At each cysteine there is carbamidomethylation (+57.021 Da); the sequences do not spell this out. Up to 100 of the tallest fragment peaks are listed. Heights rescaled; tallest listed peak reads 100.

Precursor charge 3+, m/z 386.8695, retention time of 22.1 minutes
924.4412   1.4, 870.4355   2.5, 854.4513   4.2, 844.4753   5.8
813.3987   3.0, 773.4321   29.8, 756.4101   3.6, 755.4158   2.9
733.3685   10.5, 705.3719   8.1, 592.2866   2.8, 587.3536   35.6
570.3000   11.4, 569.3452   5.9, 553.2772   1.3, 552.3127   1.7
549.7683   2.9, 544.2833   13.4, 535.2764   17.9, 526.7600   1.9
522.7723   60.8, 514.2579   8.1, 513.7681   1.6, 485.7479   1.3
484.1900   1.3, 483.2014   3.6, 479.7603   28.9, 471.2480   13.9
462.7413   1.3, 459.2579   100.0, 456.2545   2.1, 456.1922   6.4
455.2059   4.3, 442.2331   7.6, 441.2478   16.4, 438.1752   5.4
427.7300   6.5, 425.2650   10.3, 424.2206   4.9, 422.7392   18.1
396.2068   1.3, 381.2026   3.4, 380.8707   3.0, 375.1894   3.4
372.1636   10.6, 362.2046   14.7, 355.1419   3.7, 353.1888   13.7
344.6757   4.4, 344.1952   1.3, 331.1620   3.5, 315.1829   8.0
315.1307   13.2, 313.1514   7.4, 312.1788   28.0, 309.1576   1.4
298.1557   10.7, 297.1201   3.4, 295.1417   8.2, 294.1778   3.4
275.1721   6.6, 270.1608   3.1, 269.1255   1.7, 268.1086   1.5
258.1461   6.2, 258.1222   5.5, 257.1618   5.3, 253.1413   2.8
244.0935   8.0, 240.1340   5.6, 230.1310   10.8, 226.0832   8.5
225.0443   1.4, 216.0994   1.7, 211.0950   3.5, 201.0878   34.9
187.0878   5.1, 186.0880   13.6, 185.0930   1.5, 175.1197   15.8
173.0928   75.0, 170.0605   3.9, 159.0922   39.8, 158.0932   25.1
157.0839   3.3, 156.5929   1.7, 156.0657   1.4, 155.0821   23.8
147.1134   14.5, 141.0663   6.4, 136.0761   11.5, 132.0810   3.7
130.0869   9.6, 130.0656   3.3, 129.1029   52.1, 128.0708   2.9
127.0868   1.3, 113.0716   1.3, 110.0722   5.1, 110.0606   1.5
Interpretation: AENAWKPSQK
Assignment confidence: 99%
Formula: C51H79N15O16 | Share of listed intensity explained: 65% | Protein: Eukaryotic translation initiation factor 4 gamma 3 (EIF4G3, O43432) | Residues: 729-738 | Species: Homo sapiens | Neutral mass: 1157.587 Da | Residues the ladder does not order: none
Matched peaks: 129.1029 [y1-H2O]; 130.0869 [y1-NH3]; 147.1134 [y1]; 158.0932 [internal NA-CO]; 159.0922 [imm. W]; 173.0928 [a2]; 185.0930 [internal PS]; 186.0880 [internal NA]; 201.0878 [b2]; 216.0994 [internal SQ]; 226.0832 [internal EN-H2O]; 230.1310 [y4^2]; 244.0935 [internal EN]; 257.1618 [y2-H2O]; 258.1222 [internal AW]; 258.1461 [y2-NH3]; 275.1721 [y2]; 294.1778 [y5^2]; 295.1417 [internal PSQ-H2O]; 297.1201 [b3-H2O]; 313.1514 [internal PSQ]; 315.1307 [b3]; 315.1829 [internal WK]; 344.1952 [y3-H2O]; 362.2046 [y3]; 422.7392 [y7^2]; 441.2478 [y4-H2O]; 442.2331 [y4-NH3]; 459.2579 [y4]; 471.2480 [y8-NH3^2]; 479.7603 [y8^2]; 535.2764 [y9-H2O^2]; 544.2833 [y9^2]; 569.3452 [y5-H2O]; 587.3536 [y5]; 755.4158 [y6-H2O]; 756.4101 [y6-NH3]; 773.4321 [y6]; 844.4753 [y7]

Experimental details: The sample was prepared from Homo sapiens. Peptides were generated by digestion with trypsin. Fragmented using HCD.